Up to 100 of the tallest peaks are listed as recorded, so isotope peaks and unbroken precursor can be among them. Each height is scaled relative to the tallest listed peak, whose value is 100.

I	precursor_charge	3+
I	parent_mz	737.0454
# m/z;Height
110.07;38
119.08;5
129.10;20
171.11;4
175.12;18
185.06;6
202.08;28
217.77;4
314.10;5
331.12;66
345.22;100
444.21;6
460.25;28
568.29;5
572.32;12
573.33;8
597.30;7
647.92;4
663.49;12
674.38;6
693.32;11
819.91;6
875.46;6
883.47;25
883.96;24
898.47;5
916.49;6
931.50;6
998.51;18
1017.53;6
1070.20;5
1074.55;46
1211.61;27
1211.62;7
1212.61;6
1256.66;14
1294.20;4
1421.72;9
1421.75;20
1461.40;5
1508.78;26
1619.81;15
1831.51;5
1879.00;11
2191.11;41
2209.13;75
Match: NTDIRIGDIHLRDN[+0.9840]CPVTR 20% or NTDIRIGDIHLR[+0.9840]DNCPVTR 5% or something unlisted 75%
Ion assignments (best match):
  2209.13 precursor
  331.12 b3
  1074.55 y9
  110.07 immonium H
  1211.61 y10
  883.47 y15²⁺
  883.96 y15²⁺ M+1
  998.51 b9
  175.12 y1
  1879.00 y16
  1421.72 y12-H2O
  597.30 y10-H2O²⁺
  1212.61 y10 M+1
  931.50 y16-NH3²⁺
  444.21 b4
  314.10 b3-NH3
  568.29 b10²⁺

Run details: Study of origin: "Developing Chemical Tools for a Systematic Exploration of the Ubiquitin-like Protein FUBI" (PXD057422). Species of origin: Homo sapiens. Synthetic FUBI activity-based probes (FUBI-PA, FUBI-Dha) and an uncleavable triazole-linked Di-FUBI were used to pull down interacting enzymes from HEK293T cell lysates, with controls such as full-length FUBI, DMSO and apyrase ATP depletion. Experimental condition: strain: HEK293T; material: cell lysate pulldown; extract: neutravidin affinity pulldown. The enzyme used for digestion was trypsin. The data come from Orbitrap Exploris 480. Charge deconvolution was applied to those fragments whose charge was readable.